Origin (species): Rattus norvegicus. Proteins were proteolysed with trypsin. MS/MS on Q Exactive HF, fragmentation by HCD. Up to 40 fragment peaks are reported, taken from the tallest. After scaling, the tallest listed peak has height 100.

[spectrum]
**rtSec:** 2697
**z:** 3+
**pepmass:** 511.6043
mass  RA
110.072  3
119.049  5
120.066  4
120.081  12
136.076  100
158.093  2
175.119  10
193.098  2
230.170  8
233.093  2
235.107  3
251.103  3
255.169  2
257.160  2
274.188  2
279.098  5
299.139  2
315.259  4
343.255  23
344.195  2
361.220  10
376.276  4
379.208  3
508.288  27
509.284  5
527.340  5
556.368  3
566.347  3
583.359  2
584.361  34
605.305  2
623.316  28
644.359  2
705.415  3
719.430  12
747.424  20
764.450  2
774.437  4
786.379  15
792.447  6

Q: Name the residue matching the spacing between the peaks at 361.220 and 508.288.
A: The gap is 147.068, which matches phenylalanine (F), residue mass 147.068.

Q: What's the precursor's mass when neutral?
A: With 1.00728 as the proton mass, (m/z − 1.00728) × 3 = 1531.791 Da.

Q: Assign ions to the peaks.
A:
* 175.119 = y1
* 274.188 = y2
* 361.220 = y3
* 508.288 = y4
* 623.316 = y5
* 786.379 = y6
* 343.255 = b1
* 527.340 = b3
* 584.361 = b4
* 747.424 = b5
* 158.093 = y1-NH3
* 257.160 = y2-NH3
* 344.195 = y3-NH3
* 605.305 = y5-H2O
* 566.347 = b4-H2O
* 315.259 = a1
* 556.368 = a4
* 719.430 = a5
* 235.107 = internal FS
* 251.103 = internal YD-CO
* 279.098 = internal YD
* 120.081 = imm(F)
* 136.076 = imm(Y)
* 230.170 = intact tag

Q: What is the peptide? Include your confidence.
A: [+229.1629]-LPSGYYDFSVR
Reliability: 0.99

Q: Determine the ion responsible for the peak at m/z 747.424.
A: m/z 747.424 is assigned as b5, that is, the first 5 residues (LPSGY), charge 1+.